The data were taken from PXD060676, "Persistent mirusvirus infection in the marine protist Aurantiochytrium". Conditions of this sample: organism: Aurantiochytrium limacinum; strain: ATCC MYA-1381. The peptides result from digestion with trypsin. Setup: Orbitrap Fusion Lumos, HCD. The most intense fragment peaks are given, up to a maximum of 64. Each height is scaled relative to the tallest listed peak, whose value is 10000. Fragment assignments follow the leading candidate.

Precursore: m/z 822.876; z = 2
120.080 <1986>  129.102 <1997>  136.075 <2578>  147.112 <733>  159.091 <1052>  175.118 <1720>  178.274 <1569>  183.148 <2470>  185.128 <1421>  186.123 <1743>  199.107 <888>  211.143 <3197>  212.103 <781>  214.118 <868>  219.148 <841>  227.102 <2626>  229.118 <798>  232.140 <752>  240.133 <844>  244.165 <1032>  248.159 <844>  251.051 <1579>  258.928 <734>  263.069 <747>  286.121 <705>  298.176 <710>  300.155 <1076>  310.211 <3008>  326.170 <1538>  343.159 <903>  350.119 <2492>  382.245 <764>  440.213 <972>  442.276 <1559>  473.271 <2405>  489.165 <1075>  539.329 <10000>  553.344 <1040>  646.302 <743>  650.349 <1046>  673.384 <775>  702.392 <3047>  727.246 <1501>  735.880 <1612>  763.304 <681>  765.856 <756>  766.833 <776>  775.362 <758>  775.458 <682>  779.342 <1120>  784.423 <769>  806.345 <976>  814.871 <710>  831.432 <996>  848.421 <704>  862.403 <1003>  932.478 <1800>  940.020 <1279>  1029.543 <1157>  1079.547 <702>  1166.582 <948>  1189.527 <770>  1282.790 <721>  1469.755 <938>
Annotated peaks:
  175.118 y1
  232.140 y2
  442.276 y4
  539.329 y5
  702.392 y6
  831.432 y7
  932.478 y8
  1079.547 y9
  1166.582 y10
  251.051 b2
  350.119 b3
  286.121 b3-CH4SO
  120.080 immonium F
  136.075 immonium Y
Match: M[Oxidation]CVESFTEYPPLGR, probability 0.99
PTMs: oxidation on M1
Intensity explained: 35%
Backbone bonds with an ion: 11 of 13
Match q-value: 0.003
Order taken from the database: M1-C2, P11-L12